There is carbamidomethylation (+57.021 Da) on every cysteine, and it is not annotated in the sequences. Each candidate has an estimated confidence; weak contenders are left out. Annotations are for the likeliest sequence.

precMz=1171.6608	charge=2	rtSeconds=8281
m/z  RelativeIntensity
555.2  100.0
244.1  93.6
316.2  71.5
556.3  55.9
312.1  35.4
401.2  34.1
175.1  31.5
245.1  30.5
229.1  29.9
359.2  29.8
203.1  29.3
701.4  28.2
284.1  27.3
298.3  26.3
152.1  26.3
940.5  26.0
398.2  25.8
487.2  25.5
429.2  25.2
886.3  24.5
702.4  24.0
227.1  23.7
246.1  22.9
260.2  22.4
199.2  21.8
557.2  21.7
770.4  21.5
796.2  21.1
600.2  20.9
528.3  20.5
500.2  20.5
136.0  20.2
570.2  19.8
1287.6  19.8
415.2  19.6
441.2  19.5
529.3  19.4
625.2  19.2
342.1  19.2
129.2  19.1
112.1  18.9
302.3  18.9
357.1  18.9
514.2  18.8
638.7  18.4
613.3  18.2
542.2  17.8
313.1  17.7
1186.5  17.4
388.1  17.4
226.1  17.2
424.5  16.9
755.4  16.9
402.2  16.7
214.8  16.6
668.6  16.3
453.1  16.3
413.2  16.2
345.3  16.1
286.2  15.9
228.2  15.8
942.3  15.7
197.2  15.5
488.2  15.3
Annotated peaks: 316.2 b3; 401.2 a4; 175.1 a2; 203.1 b2; 429.2 b4; 702.4 y6; 260.2 y2; 528.3 b5; 129.2 y1-H2O; 1186.5 y12
Putative peptide: MALIVDPMLATGGSVIATIDLLK (0.90)
Elemental formula: C105H184N24O31S2; Monoisotopic mass: 2341.3001 Da; Precursor error: +3.0 ppm; Explained intensity: 18%; Bond coverage: 7 of 22; Stretches of unproven order: M1-A2, D6-T11, G12-A17, T18-L21, L22-K23

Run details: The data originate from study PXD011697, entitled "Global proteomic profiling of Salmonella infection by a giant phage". Source species: Salmonella phage SPN3US. Recorded for this sample: material: cells; medium: M9CA medium with glucose. Cleavage enzyme: trypsin. Data acquired on Orbitrap Fusion Lumos. Fragments were measured at unit resolution, so match them within 0.5 m/z.